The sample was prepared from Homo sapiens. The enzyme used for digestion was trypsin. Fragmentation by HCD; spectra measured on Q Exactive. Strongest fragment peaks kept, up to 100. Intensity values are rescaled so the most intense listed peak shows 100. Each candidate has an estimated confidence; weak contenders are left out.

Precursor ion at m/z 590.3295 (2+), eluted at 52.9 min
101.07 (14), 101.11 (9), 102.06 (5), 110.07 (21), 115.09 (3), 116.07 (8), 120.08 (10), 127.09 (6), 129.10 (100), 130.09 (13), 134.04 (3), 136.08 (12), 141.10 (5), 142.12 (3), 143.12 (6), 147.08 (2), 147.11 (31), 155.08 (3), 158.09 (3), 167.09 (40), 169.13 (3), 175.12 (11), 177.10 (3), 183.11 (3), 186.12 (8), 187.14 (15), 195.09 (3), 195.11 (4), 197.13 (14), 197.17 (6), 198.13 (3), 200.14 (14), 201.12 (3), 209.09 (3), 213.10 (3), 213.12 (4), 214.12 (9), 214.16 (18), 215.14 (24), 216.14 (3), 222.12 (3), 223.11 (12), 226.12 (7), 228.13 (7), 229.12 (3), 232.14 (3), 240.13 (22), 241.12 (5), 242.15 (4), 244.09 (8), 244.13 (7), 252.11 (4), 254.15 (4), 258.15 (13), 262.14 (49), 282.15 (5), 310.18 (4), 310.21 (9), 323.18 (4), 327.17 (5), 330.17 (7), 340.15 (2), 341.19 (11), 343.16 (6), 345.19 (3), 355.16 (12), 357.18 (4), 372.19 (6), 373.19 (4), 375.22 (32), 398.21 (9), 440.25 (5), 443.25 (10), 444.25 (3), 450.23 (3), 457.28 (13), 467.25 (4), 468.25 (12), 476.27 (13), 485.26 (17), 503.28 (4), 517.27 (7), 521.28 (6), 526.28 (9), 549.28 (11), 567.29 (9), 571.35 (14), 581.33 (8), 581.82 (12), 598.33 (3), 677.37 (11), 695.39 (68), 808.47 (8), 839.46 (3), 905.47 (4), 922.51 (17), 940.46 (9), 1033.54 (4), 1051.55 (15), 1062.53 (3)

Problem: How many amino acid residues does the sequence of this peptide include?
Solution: Number of residues: 10.

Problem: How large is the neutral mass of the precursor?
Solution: From (m/z − 1.00728) × 2 we get 1178.644 Da.

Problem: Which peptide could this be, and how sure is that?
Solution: KENLPISGH[Carbamidomethyl]K
Posterior probability: 90%

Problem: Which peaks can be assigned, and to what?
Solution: 101.11 (a(1)) | 102.06 (immonium E) | 110.07 (immonium H) | 129.10 (y(1)-H2O) | 130.09 (y(1)-NH3) | 147.11 (y(1)) | 240.13 (b(2)-H2O) | 241.12 (b(2)-NH3) | 258.15 (b(2)) | 323.18 (y(2)-H2O) | 341.19 (y(2)) | 355.16 (b(3)-NH3) | 357.18 (internal-ENL) | 372.19 (b(3)) | 398.21 (y(3)) | 468.25 (b(4)-NH3) | 517.27 (b(9)^2) | 526.28 (y(9)^2) | 549.28 (internal-PISGH[Carbamidomethyl]) | 581.33 (parent-H2O^2) | 581.82 (parent-NH3^2) | 598.33 (y(5)) | 677.37 (y(6)-H2O) | 695.39 (y(6)) | 808.47 (y(7)) | 839.46 (b(8)) | 922.51 (y(8)) | 1033.54 (b(9)) | 1051.55 (y(9))